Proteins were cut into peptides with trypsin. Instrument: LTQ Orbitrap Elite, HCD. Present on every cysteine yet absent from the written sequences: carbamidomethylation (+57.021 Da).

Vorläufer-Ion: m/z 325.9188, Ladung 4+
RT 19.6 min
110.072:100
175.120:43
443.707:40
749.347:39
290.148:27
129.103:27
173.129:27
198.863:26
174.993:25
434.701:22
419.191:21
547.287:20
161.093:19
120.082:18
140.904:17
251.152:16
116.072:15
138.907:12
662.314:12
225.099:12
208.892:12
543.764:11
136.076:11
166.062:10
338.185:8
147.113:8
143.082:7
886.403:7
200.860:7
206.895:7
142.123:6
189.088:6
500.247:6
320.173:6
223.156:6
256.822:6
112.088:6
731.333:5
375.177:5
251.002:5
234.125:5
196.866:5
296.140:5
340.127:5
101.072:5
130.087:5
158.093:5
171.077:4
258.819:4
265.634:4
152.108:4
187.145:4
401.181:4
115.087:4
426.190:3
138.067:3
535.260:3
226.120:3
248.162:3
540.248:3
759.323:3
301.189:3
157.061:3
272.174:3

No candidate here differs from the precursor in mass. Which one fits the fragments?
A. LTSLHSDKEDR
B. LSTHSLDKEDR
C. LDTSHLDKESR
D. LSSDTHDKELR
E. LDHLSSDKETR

Answer: A (LTSLHSDKEDR). Per candidate, the matched b and y ions number 12 for A, 7 for B, 1 for C, 1 for D and 1 for E.

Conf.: confident
Peak identities: {"H immonium": 110.072, "y1+": 175.120, "y7++": 443.707, "y6+": 749.347, "y2+": 290.148, "y7-H2O++": 434.701, "y3+": 419.191, "y4+": 547.287, "internal TS-CO": 161.093, "internal LH": 251.152, "y5+": 662.314, "internal HS": 225.099, "y9++": 543.764, "internal SLH": 338.185, "y7+": 886.403, "internal TS": 189.088, "y8++": 500.247, "internal SLH-H2O": 320.173, "internal LH-CO": 223.156, "R-NH3 immonium": 112.088, "y6-H2O+": 731.333, "y6++": 375.177, "y7+++": 296.140, "internal HSD": 340.127, "y1-NH3+": 158.093, "internal TS-H2O": 171.077, "y4-NH3++": 265.634, "a2+": 187.145, "y3-H2O+": 401.181}